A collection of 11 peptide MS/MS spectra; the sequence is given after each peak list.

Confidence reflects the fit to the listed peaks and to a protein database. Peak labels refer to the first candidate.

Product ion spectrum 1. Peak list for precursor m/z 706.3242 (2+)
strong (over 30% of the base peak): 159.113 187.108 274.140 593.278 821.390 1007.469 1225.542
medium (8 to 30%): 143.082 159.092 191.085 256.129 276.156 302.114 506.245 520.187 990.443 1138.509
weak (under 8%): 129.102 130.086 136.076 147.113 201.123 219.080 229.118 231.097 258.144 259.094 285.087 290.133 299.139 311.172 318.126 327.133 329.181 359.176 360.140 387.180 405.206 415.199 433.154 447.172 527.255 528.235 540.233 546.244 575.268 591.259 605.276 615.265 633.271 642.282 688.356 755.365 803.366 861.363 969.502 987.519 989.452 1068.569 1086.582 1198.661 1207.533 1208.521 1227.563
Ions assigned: y1 +K = 147.113 | y2 +E = 276.156 | y4 +TE = 506.245 | y5 +S = 593.278 | y7 +DI = 821.390 | y9 +MW = 1138.509 | y10 +S = 1225.542 | b2 +SV = 187.108 | b3 +S = 274.140 | b5 +MW = 591.259 | y1-H2O = 129.102 | y1-NH3 = 130.086 | y2-H2O = 258.144 | y5-H2O = 575.268 | y6-H2O = 688.356 | y8-NH3 = 990.443 | y10-H2O = 1207.533 | y10-NH3 = 1208.521 | b3-H2O = 256.129 | a2 = 159.113 | internal-SM-CO = 191.085 | internal-IS = 201.123 | internal-SM = 219.080 | internal-DI = 229.118 | internal-TE = 231.097 | internal-EE = 259.094 | internal-MW-CO = 290.133 | internal-WD = 302.114 | internal-MW = 318.126 | internal-TEE = 360.140 | internal-WDI = 415.199 | internal-MWD = 433.154 | internal-STEE = 447.172 | internal-SMWD = 520.187 | Imm-W = 159.092
Best match: SVSMWDISTEEK
Est. probability: 99%
Close rivals: none
Precursor error: +0.1 ppm | Explained intensity: 75% | Observed mass: 1410.634 Da

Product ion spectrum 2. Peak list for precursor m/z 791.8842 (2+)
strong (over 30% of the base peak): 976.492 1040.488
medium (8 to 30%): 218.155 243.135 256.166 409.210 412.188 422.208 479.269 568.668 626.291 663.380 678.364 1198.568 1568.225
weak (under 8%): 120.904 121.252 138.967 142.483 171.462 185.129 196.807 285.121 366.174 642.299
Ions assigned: y4 = 422.208 | y6 +GY = 642.299 | y10 = 1040.488 | y12 +GT = 1198.568 | b3 +AAL = 256.166 | y10-CH4SO = 976.492
Best match: AALEGTPGMIGYGM[Oxidation]AK
Est. probability: 85%
Close rivals: none
Precursor error: +0.5 ppm | Explained intensity: 59% | Observed mass: 1581.754 Da

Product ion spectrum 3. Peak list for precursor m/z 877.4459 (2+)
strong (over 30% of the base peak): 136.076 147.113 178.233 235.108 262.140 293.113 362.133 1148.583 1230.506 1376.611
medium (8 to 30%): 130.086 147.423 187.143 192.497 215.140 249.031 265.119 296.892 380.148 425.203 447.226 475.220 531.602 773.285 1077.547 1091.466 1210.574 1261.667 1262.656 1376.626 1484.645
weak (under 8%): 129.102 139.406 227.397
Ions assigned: y1 +K = 147.113 | y10 = 1077.547 | y11 +A = 1148.583 | y12 +I = 1261.667 | b2 +YE = 293.113 | b3 +S = 380.148 | y1-H2O = 129.102 | y1-NH3 = 130.086 | b3-H2O = 362.133 | b4-H2O = 475.220 | a2 = 265.119 | Imm-Y = 136.076
Best match: YESLIANSSAEETVLK
Est. probability: 90%
Close rivals: none
Precursor error: -0.5 ppm | Explained intensity: 46% | Observed mass: 1752.877 Da

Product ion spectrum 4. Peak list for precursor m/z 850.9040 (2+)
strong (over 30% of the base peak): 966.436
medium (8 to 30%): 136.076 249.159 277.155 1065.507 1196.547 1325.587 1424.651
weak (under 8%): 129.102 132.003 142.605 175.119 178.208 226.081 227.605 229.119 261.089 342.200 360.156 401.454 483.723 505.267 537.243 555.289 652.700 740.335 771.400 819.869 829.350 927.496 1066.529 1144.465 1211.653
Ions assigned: y1 +R = 175.119 | y5 = 740.335 | y7 +PE = 966.436 | y7 2+ = 483.723 | y8 +V = 1065.507 | y9 +M = 1196.547 | y10 +E = 1325.587 | y11 +V = 1424.651 | b2 +YL = 277.155 | b4 +VE = 505.267 | a2 = 249.159 | internal-VE = 229.119 | internal-EM = 261.089 | internal-LVE = 342.200 | internal-VEM = 360.156 | Imm-Y = 136.076
Best match: YLVEMVPEYELC[Carbamidomethyl]R
Est. probability: 99%
Close rivals: none
Precursor error: -0.9 ppm | Explained intensity: 85% | Observed mass: 1699.793 Da

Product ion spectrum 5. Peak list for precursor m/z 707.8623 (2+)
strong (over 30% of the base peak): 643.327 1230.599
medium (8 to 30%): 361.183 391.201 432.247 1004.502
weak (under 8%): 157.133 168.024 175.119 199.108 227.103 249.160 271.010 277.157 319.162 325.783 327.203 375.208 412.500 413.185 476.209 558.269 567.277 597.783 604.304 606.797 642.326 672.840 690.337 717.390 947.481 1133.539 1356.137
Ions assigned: y1 +R = 175.119 | y3 +GE = 361.183 | y4 +D = 476.209 | y5 +K = 604.304 | y6 +I = 717.390 | y8 +TE = 947.481 | y9 +G = 1004.502 | y10 +E = 1133.539 | y10 2+ = 567.277 | y11 +P = 1230.599 | y10-H2O 2+ = 558.269 | y11-H2O 2+ = 606.797 | a2 = 157.133 | internal-PE-CO = 199.108 | internal-PE = 227.103
Best match: ALPEGTEIKDGER
Est. probability: 99%
Close rivals: none
Precursor error: +0.1 ppm | Explained intensity: 65% | Observed mass: 1413.710 Da

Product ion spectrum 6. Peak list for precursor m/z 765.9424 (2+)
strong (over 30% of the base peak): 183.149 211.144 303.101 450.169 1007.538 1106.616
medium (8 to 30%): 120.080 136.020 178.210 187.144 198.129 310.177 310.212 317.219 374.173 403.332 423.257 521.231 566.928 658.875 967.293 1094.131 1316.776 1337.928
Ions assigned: y2 +YK = 310.177 | y3 +I = 423.257 | y8 = 1007.538 | y9 +V = 1106.616 | y11 2+ +PL = 658.875 | a2 = 187.144 | internal-PLV = 310.212
Best match: LTPLVLENDIIYK
Est. probability: 90%
Close rivals: none
Precursor error: -0.2 ppm | Explained intensity: 37% | Observed mass: 1529.870 Da

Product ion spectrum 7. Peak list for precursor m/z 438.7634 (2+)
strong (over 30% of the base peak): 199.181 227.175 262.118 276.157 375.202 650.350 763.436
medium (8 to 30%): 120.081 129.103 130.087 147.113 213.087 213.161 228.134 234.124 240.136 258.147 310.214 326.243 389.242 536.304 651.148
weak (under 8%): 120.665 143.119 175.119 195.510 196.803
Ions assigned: y1 +K = 147.113 | y2 +E = 276.157 | y3 +I = 389.242 | y4 +F = 536.304 | y5 +N = 650.350 | y6 +L = 763.436 | b2 +IL = 227.175 | y1-H2O = 129.103 | y1-NH3 = 130.087 | y2-H2O = 258.147 | a2 = 199.181 | internal-LN = 228.134 | internal-NF-CO = 234.124 | internal-NF = 262.118 | internal-LNF = 375.202 | Imm-F = 120.081
Best match: ILNFIEK
Est. probability: 95%
Close rivals: none
Precursor error: +0.7 ppm | Explained intensity: 87% | Observed mass: 875.512 Da

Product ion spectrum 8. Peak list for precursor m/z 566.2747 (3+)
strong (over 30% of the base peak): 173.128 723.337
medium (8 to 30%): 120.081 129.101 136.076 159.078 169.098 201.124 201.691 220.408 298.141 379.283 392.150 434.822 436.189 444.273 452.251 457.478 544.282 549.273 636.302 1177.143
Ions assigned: y3 +C[Carbamidomethyl]EK = 436.189 | y4 +I = 549.273 | y5 +S = 636.302 | y6 +S = 723.337 | b2 +SL = 201.124 | y10-H2O 2+ = 544.282 | a2 = 173.128 | internal-PA = 169.098 | internal-FED = 392.150 | Imm-F = 120.081
Best match: SLFEDPATLSSIC[Carbamidomethyl]EK
Est. probability: 90%
Close rivals: none
Precursor error: -0.2 ppm | Explained intensity: 69% | Observed mass: 1695.802 Da

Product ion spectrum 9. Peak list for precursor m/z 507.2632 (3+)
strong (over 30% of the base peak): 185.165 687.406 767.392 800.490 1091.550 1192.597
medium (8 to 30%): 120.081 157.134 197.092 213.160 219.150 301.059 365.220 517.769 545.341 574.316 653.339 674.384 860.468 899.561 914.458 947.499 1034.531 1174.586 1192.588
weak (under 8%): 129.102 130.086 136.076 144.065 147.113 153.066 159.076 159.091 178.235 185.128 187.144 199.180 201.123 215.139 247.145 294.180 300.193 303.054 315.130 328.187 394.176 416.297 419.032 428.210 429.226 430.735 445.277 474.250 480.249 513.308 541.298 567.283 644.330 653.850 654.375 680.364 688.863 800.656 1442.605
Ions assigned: y1 +K = 147.113 | y3 +LR = 416.297 | y4 +E = 545.341 | y5 +E = 674.384 | y6 +W = 860.468 | y6 2+ = 430.735 | y7 +S = 947.499 | y7 2+ = 474.250 | y8 +S = 1034.531 | y8 2+ = 517.769 | y9 +G = 1091.550 | y10 +T = 1192.597 | y11 2+ +I = 653.339 | y12 2+ +A = 688.863 | b1 +[Acetyl]-T = 144.065 | b3 +AI = 328.187 | y1-H2O = 129.102 | y1-NH3 = 130.086 | y10-H2O = 1174.586 | y11-H2O 2+ = 644.330 | b2-H2O = 197.092 | a3 = 300.193 | internal-AI-CO = 157.134 | internal-TG = 159.076 | internal-AI = 185.128 | internal-IT-CO = 187.144 | internal-IT = 215.139 | Imm-W = 159.091
Best match: [Acetyl]-TAITGSSWEELRK
Est. probability: 99%
Close rivals: none
Precursor error: -0.0 ppm | Explained intensity: 45% | Observed mass: 1518.768 Da

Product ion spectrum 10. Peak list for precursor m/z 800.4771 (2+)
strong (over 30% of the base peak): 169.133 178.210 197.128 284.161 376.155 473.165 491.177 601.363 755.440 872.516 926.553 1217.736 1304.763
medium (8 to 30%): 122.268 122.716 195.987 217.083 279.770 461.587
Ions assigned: y5 = 601.363 | y10 = 1217.736 | y11 +S = 1304.763 | b2 +VP = 197.128 | a2 = 169.133 | internal-PVS = 284.161
Best match: VPVSYLQIVNNIIK
Est. probability: 90%
Close rivals: none
Precursor error: +0.0 ppm | Explained intensity: 33% | Observed mass: 1598.940 Da

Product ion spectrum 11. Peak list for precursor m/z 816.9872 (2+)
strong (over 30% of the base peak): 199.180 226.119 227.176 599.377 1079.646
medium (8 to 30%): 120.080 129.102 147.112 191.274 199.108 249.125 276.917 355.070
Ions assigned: y1 +K = 147.112 | y5 = 599.377 | y10 = 1079.646 | b2 +LI = 227.176 | y1-H2O = 129.102 | a2 = 199.180
Best match: LIVNNPGQVVPLIEK
Est. probability: 90%
Close rivals: none
Precursor error: -0.7 ppm | Explained intensity: 68% | Observed mass: 1631.960 Da

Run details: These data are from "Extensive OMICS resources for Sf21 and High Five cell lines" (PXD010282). The study covers Spodoptera frugiperda and Trichoplusia ni. Proteins were proteolysed with trypsin. Charge deconvolution was applied to those fragments whose charge was readable.